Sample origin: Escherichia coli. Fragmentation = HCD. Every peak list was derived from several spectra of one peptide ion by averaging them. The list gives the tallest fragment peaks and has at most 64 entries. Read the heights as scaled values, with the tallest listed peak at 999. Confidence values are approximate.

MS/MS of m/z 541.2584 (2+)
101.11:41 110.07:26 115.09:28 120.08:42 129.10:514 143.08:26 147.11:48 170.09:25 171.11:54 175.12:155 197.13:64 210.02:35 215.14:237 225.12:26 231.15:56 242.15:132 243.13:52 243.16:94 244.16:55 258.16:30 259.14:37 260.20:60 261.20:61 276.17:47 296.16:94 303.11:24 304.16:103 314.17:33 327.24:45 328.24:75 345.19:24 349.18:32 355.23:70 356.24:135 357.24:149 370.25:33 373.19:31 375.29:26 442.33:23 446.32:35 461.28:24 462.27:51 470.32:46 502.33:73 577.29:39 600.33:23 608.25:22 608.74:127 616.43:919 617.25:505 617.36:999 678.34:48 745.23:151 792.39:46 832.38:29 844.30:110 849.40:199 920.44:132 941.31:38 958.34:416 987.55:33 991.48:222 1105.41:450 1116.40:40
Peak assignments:
175.12,y1 +R
304.16,y2 +E
276.17,b2 +KF
258.16,b2-H2O
259.14,b2-NH3
373.19,b3-NH3
101.11,a1
120.08,imm F
Interpretation: KFNVC[Carbamidomethyl]EER - strong, 90%
Calculated mass: 1080.5022 Da
Bonds covered: 3 of 7
Order not shown by the fragments: K1-F2, N3-E6